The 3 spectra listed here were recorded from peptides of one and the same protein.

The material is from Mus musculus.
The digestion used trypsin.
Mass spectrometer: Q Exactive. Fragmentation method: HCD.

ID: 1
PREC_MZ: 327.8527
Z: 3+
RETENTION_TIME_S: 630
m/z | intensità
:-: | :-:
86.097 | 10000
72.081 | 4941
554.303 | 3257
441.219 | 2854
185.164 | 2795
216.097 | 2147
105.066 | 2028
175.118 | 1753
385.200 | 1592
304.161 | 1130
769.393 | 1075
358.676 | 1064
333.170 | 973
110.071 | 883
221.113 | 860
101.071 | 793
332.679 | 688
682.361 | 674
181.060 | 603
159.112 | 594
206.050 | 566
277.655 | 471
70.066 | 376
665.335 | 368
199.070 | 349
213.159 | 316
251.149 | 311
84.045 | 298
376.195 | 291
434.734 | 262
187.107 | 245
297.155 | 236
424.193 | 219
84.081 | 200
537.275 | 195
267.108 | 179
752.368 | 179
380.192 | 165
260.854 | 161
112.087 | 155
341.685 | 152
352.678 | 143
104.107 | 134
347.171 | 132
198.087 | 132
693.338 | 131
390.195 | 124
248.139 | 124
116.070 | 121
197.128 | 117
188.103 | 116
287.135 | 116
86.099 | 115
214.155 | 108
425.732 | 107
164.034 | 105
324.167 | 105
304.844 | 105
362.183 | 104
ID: LVSQLHER
Certainty: 99%
Runners-up: none
Assigned peaks:
72.081	immonium V
84.045	immonium E-18
86.097	immonium L/I
101.071	immonium Q
110.071	immonium H
112.087	immonium R-17
159.112	int VS-28
175.118	y_1
185.164	a_2
187.107	int VS
188.103	int SQ-28
198.087	int SQ-18
213.159	b_2
216.097	int SQ
221.113	y_3(2+)
251.149	int LH
267.108	int HE
277.655	y_4(2+)
287.135	y_2-17
304.161	y_2
332.679	y_5-18(2+)
333.170	y_5-17(2+)
341.685	y_5(2+)
362.183	int LHE-18
376.195	y_6-18(2+)
380.192	int LHE
385.200	y_6(2+)
424.193	y_3-17
425.732	y_7-18(2+)
434.734	y_7(2+)
441.219	y_3
537.275	y_4-17
554.303	y_4
665.335	y_5-17
682.361	y_5
752.368	y_6-17
769.393	y_6

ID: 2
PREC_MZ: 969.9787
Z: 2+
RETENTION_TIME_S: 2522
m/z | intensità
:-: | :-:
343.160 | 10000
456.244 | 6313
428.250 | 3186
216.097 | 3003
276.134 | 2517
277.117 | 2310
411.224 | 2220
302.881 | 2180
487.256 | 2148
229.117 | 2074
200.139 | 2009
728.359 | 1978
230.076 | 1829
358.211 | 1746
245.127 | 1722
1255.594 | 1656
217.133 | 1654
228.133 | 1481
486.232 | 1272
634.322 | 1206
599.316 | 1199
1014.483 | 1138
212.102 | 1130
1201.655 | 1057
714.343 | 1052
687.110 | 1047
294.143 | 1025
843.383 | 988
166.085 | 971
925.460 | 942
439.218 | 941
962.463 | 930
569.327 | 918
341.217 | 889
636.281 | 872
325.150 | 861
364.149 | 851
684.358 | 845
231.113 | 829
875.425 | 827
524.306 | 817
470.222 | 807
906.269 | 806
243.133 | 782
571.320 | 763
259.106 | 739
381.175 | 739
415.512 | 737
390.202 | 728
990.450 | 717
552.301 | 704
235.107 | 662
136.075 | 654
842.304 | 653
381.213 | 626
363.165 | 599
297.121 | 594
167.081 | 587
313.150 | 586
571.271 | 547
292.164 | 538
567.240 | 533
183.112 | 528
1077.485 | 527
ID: IDNLIDPGSPFLEFSQF
Certainty: 99%
Runners-up: none
Assigned peaks:
166.085	y_1
229.117	b_2
276.134	y_2-18
277.117	y_2-17
294.143	y_2
325.150	b_3-18
341.217	int NLI
343.160	b_3
358.211	int PFL
363.165	y_3-18
364.149	y_3-17
381.175	y_3
390.202	int FLE
428.250	a_4
439.218	b_4-17
456.244	b_4
486.232	int PGSPF
487.256	int PFLE
552.301	b_5-17
569.327	b_5
599.316	int PGSPFL
634.322	int PFLEF
684.358	b_6
925.460	b_9
1014.483	y_8
1255.594	y_11

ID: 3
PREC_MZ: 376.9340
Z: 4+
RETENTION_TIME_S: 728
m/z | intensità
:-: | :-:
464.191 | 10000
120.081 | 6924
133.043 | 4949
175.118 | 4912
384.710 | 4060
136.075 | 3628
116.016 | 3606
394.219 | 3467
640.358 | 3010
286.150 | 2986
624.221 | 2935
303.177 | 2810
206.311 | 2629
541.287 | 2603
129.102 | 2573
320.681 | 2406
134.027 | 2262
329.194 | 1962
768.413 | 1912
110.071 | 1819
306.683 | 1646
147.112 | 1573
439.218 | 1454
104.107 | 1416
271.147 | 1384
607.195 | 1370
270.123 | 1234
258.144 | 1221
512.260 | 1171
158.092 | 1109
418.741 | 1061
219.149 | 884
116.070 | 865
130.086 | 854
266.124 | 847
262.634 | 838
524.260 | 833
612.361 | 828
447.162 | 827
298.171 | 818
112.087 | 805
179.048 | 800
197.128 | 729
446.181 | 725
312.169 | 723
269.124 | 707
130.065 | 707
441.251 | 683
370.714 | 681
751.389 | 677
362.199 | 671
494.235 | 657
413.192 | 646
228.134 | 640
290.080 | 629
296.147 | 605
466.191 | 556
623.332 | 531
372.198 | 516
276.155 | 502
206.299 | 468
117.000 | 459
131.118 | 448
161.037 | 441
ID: KGAHFVQLC[Carbamidomethyl]C[Carbamidomethyl]Q[Deamidated]R
Certainty: 99%
Runners-up: none
Assigned peaks:
110.071	immonium H
112.087	immonium R-17
120.081	b_3-18(2+)
133.043	immonium C(cam)
158.092	y_1-17
175.118	y_1
228.134	int VQ
262.634	b_5-17(2+)
266.124	int GAH
271.147	b_5(2+)
286.150	y_2-18
290.080	int C[Carbamidomethyl]Q[Deamidated]
312.169	b_6-17(2+)
320.681	b_6(2+)
384.710	b_7(2+)
394.219	b_4
413.192	int GAHF
441.251	b_8(2+)
446.181	y_3-18
447.162	y_3-17
464.191	y_3
512.260	b_9-18(2+)
524.260	b_5-17
541.287	b_5
607.195	y_4-17
612.361	a_6
623.332	b_6-17
624.221	y_4
640.358	b_6
751.389	b_7-17
768.413	b_7

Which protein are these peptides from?
Methylcrotonoyl-CoA carboxylase beta chain, mitochondrial (Mccc2, Q3ULD5).

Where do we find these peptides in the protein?
LVSQLHER (52-59), IDNLIDPGSPFLEFSQF (87-103), KGAHFVQLCCQR (383-394).

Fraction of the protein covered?
7% of the sequence (37 out of 563 residues).